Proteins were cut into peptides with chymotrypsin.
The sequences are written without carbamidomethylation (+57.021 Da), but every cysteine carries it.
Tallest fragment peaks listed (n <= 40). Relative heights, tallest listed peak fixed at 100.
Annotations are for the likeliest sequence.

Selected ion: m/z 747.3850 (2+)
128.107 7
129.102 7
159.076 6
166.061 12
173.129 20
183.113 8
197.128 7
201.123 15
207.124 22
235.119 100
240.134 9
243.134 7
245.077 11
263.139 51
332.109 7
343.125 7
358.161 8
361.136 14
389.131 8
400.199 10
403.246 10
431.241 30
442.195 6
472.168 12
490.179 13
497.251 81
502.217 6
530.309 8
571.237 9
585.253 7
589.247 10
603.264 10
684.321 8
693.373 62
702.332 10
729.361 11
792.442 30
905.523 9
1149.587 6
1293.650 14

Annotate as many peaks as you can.
263.139,y(2) +PF
400.199,y(3) +H
497.251,y(4) +P
693.373,y(6) +PV
792.442,y(7) +V
905.523,y(8) +I
1149.587,y(10) +DE
1293.650,y(12) +GS
201.123,b(2) +VT
589.247,b(6)
702.332,b(7) +I
183.113,b(2)-H2O
240.134,b(3)-H2O
442.195,b(5)-H2O
571.237,b(6)-H2O
684.321,b(7)-H2O
173.129,a(2)
159.076,int TG
197.128,int VP
207.124,int PH-CO
235.119,int PH
243.134,int EI
245.077,int DE
332.109,int SDE
358.161,int DEI
361.136,int TGSD
389.131,int GSDE
431.241,int PVPH

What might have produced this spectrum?
VTGSDEIVPVPHPF
Certainty: 0.99

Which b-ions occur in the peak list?
b2, b6 and b7.

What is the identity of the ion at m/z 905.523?
The identity of the m/z 905.523 peak is y(8): the last 8 residues (IVPVPHPF), charge 1+.